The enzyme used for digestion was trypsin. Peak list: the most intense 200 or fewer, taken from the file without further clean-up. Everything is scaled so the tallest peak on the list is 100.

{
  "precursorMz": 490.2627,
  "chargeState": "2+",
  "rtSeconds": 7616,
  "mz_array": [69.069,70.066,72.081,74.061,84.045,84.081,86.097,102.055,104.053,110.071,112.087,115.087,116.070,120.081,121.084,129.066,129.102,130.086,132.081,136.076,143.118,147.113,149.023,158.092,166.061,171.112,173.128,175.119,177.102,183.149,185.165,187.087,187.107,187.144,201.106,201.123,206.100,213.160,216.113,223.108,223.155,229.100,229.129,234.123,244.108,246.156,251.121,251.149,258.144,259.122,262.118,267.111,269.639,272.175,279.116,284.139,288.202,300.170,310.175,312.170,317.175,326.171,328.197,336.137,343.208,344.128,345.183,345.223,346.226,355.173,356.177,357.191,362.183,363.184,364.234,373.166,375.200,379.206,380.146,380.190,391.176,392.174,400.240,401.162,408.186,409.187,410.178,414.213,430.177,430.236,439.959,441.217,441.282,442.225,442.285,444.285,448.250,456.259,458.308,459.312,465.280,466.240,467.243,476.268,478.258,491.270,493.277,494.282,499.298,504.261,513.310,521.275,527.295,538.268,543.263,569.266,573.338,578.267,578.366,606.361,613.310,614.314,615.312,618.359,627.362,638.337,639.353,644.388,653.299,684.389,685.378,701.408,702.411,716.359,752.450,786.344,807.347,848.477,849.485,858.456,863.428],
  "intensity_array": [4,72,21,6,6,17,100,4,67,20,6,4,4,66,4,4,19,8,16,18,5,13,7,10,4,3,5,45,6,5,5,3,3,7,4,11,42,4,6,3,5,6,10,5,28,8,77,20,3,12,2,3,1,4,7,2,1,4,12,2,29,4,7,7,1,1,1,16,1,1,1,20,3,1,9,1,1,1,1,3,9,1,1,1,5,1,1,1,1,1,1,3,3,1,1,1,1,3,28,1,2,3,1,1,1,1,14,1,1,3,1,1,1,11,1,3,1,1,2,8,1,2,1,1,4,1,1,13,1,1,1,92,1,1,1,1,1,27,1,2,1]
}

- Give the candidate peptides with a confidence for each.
  1. MFGWLVAR (99%)

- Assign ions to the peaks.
  - y1, 175.119
- y2, 246.156
- y3, 345.223
- y4, 458.308
- y5, 644.388
- y6, 701.408
- y7, 848.477
- b2, 279.116
- b3, 336.137
- y1-NH3, 158.092
- y2-NH3, 229.129
- y3-NH3, 328.197
- y4-NH3, 441.282
- y5-NH3, 627.362
- b6-H2O, 716.359
- a2, 251.121
- internal-VA-CO, 143.118
- internal-VA, 171.112
- internal-LV-CO, 185.165
- internal-LV, 213.160
- internal-GW-CO, 216.113
- internal-GW, 244.108
- internal-WL-CO, 272.175
- internal-WL, 300.170
- internal-GWL, 357.191
- internal-FGW, 391.176
- internal-GWLV, 456.259
- internal-FGWL, 504.261
- immonium V, 72.081
- immonium L/I, 86.097
- immonium M, 104.053
- immonium R-NH3, 112.087
- immonium F, 120.081
- immonium F M+1, 121.084
- y3 M+1, 346.226
- y4-NH3 M+1, 442.285
- y4 M+1, 459.312
- y6 M+1, 702.411
- y7 M+1, 849.485

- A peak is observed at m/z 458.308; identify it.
  m/z 458.308 corresponds to y4, i.e. the last 4 residues (LVAR), charge 1+.

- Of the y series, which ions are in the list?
  y1, y2, y3, y4, y5, y6 and y7.

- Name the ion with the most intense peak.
  m/z: 86.097 | Ion: immonium L/I | Description: the immonium ion of leucine or isoleucine